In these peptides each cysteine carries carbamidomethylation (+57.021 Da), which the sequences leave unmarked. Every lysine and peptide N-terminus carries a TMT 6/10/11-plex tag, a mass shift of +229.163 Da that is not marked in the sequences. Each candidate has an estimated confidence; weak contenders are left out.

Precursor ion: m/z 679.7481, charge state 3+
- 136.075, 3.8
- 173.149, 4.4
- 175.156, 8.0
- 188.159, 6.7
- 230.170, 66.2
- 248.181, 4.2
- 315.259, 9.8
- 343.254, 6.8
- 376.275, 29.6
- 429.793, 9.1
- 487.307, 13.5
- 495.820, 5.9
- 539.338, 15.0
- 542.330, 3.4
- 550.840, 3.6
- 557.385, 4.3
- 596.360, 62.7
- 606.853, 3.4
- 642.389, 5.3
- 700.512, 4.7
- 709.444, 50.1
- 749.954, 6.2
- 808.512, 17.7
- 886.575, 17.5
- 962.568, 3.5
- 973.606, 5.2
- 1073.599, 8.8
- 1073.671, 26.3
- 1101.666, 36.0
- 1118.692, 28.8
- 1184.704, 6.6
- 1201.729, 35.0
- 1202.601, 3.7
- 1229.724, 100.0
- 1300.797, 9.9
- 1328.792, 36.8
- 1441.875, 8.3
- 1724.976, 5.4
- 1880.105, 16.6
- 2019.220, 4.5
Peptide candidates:
1. LKGESQQVLGYK, 0.99
Molecular formula: C84[13C]12H160N19[15N]3O25 | Theoretical neutral mass: 2036.2239 Da | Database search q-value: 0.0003 | Protein: Utrophin (Utrn, E9Q6R7) | Protein positions: 2079-2090 | Precursor neutral mass: 2036.222 Da | Order not shown by the fragments: G3-E4
Peak labels:
- 136.075, 3.8 Y immonium
- 173.149, 4.4 unassigned
- 175.156, 8.0 unassigned
- 188.159, 6.7 unassigned
- 230.170, 66.2 intact tag
- 248.181, 4.2 unassigned
- 315.259, 9.8 a1
- 343.254, 6.8 b1
- 376.275, 29.6 y1
- 429.793, 9.1 unassigned
- 487.307, 13.5 b5++
- 495.820, 5.9 unassigned
- 539.338, 15.0 y2
- 542.330, 3.4 b6-H2O++
- 550.840, 3.6 unassigned
- 557.385, 4.3 unassigned
- 596.360, 62.7 y3
- 606.853, 3.4 b7-NH3++
- 642.389, 5.3 unassigned
- 700.512, 4.7 b2
- 709.444, 50.1 y4
- 749.954, 6.2 b10++
- 808.512, 17.7 y5
- 886.575, 17.5 b4
- 962.568, 3.5 unassigned
- 973.606, 5.2 b5
- 1073.599, 8.8 unassigned
- 1073.671, 26.3 a6
- 1101.666, 36.0 b6
- 1118.692, 28.8 unassigned
- 1184.704, 6.6 unassigned
- 1201.729, 35.0 a7
- 1202.601, 3.7 unassigned
- 1229.724, 100.0 b7
- 1300.797, 9.9 a8
- 1328.792, 36.8 b8
- 1441.875, 8.3 b9
- 1724.976, 5.4 unassigned
- 1880.105, 16.6 unassigned
- 2019.220, 4.5 unassigned

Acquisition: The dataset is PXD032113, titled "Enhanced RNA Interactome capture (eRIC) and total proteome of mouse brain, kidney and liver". Species: Mus musculus. Organ cryosections UV-crosslinked (254 nm) or not, lysed, poly(A) RNPs captured on LNA2.T beads and RNase-eluted; SP3 digestion, TMT10plex labelling, high-pH fractionation; nano-LC C18 on Orbitrap Fusion Lumos, positive DDA. Sample conditions: strain: C57BL/6J; genotype: wild type. Cleavage enzyme: trypsin. Instrument = Orbitrap Fusion Lumos.